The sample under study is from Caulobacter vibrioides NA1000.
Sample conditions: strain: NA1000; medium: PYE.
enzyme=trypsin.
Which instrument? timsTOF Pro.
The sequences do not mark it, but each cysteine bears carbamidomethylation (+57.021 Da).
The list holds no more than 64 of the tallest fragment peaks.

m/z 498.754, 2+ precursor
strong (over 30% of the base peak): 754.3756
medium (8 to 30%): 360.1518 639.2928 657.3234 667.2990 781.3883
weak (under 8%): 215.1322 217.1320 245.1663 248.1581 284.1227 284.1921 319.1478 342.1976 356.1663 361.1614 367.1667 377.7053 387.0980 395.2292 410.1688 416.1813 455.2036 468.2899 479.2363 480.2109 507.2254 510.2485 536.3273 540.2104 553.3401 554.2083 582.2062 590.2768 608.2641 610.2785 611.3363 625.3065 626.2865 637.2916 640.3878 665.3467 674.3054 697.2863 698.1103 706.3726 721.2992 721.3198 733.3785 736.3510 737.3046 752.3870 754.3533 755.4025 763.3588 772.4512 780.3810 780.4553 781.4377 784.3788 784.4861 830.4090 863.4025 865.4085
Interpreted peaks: 248.1581 = y2, 360.1518 = int. PFD, 395.2292 = y3, 410.1688 = int. FDF, 507.2254 = int. PFDF, 510.2485 = y4, 657.3234 = y5, 754.3756 = y6, 865.4085 = y7-H2O
Candidates: {"LEPFDFTK": 0.99}
PTMs: none
Chemical formula: C48H69N9O14
Intensity explained: 43%
Backbone bonds with an ion: 5 of 7
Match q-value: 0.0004
Species: Caulobacter vibrioides
Observed mass: 995.493 Da
Order not shown by the fragments: L1-E2, T7-K8